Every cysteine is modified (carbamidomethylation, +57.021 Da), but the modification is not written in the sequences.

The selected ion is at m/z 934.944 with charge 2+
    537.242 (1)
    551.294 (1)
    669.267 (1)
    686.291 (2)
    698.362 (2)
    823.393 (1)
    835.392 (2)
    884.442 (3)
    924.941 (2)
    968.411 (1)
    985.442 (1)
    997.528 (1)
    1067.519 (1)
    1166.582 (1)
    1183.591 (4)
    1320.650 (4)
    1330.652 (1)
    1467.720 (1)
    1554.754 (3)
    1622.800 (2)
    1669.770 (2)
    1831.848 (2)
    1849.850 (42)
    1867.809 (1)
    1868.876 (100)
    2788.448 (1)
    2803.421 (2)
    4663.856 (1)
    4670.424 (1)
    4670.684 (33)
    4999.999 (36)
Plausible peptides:
1. QADSFHGELWFFTQR | high
PTMs: none
Chemical formula: C87H117N23O24
Monoisotopic mass: 1867.8642 Da
Bond coverage: 9 of 14
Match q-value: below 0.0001
Neutral mass: 1867.873 Da
Order not shown by the fragments: Q1-A2, G7-E8, F12-R15
Fragment matches: {"551.29": "y4", "669.27": "b6-NH3", "686.29": "b6", "698.36": "y5", "835.39": "y13++", "884.44": "y6", "968.41": "b9-NH3", "985.44": "b9", "997.53": "y7", "1183.59": "y9", "1320.65": "y10", "1467.72": "y11", "1554.75": "y12", "1669.77": "y13", "1868.88": "precursor"}

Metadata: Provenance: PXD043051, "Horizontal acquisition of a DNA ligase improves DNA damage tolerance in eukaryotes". Organism: Adineta vaga. Enzymatic digestion was performed using trypsin. Data were collected on timsTOF Pro.